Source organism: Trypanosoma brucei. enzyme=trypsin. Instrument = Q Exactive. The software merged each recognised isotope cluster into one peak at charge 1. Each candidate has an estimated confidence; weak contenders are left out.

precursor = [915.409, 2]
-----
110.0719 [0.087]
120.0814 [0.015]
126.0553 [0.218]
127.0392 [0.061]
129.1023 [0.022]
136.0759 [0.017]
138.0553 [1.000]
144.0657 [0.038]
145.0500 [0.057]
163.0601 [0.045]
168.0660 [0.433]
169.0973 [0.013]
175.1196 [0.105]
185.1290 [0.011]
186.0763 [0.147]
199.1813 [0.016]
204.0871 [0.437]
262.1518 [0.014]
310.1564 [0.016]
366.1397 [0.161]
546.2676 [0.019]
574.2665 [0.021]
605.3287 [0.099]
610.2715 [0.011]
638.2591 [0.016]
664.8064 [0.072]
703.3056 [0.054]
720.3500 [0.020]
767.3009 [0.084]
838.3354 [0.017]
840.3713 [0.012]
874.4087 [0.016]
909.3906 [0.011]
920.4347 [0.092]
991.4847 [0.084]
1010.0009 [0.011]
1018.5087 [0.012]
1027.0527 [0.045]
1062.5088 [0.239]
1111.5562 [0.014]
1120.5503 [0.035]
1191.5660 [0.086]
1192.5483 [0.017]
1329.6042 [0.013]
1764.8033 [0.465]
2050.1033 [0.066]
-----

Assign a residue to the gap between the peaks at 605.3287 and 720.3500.
Measured gap 115.0213 versus residue mass 115.0269: a match to aspartate (D).

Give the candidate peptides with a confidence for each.
QIEMHEAAAEDTELSR [fairly high, 90%]

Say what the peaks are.
imm H	110.0719
y1	175.1196
y2	262.1518
y5	605.3287
y12^2	664.8064
y6	720.3500
y8	920.4347
y9	991.4847
y10	1062.5088
y11	1191.5660

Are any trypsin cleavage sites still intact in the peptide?
Missed cleavages: none.

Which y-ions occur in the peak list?
y1, y2, y5, y6, y8, y9, y10, y11 and y12.